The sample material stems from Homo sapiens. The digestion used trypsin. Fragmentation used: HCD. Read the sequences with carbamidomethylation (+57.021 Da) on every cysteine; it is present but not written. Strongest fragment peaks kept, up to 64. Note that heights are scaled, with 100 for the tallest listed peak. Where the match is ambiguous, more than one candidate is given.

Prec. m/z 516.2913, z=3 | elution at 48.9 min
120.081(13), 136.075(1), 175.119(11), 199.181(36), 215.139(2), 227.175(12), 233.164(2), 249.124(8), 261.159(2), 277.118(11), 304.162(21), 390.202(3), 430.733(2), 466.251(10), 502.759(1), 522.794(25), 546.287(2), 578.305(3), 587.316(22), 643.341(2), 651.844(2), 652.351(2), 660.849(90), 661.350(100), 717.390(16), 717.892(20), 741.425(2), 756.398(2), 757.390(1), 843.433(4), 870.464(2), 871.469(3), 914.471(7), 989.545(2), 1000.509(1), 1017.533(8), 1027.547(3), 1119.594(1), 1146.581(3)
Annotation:
Imm-F: 120.081
y1: 175.119
a2: 199.181
b2: 227.175
int(LF-CO): 233.164
int(FE-CO): 249.124
int(LF): 261.159
int(FE): 277.118
y2: 304.162
int(LFE): 390.202
y7++: 430.733
y8++: 466.251
y9++: 522.794
y4: 546.287
y10-H2O++: 578.305
y10++: 587.316
y11-H2O++: 651.844
y11-H2O++ M+1: 652.351
y11++: 660.849
y11++ M+1: 661.350
y12++: 717.390
y12++ M+1: 717.892
y6-NH3: 756.398
y7-NH3: 843.433
y8-NH3: 914.471
y9-NH3: 1027.547
Peptide: LLFEIASARIEER
Est. probability: 99%
Modified residues: none
Formula: C69H115N19O21
Calculated monoisotopic mass: 1545.8515 Da
Intensity explained: 94%
Protein match: Sorting nexin-20 (SNX20, Q7Z614)
Order not shown by the fragments: S7-R9, I10-E11